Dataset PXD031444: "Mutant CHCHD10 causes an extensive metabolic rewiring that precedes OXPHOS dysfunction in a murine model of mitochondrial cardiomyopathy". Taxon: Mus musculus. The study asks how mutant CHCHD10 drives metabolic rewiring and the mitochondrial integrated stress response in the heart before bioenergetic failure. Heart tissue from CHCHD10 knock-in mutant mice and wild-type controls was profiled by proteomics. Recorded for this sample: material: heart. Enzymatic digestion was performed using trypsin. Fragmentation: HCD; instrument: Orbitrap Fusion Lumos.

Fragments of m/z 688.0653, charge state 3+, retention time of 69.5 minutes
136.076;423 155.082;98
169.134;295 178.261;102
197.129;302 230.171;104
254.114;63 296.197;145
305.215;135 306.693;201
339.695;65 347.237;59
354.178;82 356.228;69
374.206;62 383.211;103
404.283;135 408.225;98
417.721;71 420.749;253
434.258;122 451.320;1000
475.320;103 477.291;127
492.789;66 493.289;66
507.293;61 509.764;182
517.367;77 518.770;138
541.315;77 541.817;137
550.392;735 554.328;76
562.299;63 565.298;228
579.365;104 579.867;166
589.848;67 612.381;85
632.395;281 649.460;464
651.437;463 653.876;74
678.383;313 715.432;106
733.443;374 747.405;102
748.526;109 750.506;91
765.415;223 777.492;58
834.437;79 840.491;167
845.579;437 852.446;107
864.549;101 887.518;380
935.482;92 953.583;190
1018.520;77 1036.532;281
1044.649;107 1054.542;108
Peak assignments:
- 451.320: y1 +K(tmtpro)
- 550.392: y2 +V
- 649.460: y3 +V
- 748.526: y4 +V
- 845.579: y5 +P
- 434.258: b1 +(tmtpro)-E
- 565.298: b2 +M
- 678.383: b3 +L
- 765.415: b4 +S
- 852.446: b5 +S
- 1054.542: b7 +TT
- 747.405: b4-H2O
- 834.437: b5-H2O
- 935.482: b6-H2O
- 1036.532: b7-H2O
- 169.134: internal PV-CO
- 197.129: internal PV
- 296.197: internal PVV
- 136.076: immonium Y
- 305.215: cleaved tag
Candidate: (tmtpro)-EMLSSTTYPVVVK(tmtpro) (confidence 99%)
Mods: a TMTpro tag on the N-terminus and a TMTpro tag on K13
Precursor mass error: +3.1 ppm
Matched intensity: 50%
Bonds covered: 11 of 12
From protein: Synapsin-1 (Syn1, O88935)
Neutral mass: 2061.174 Da
Residues the ladder does not order: none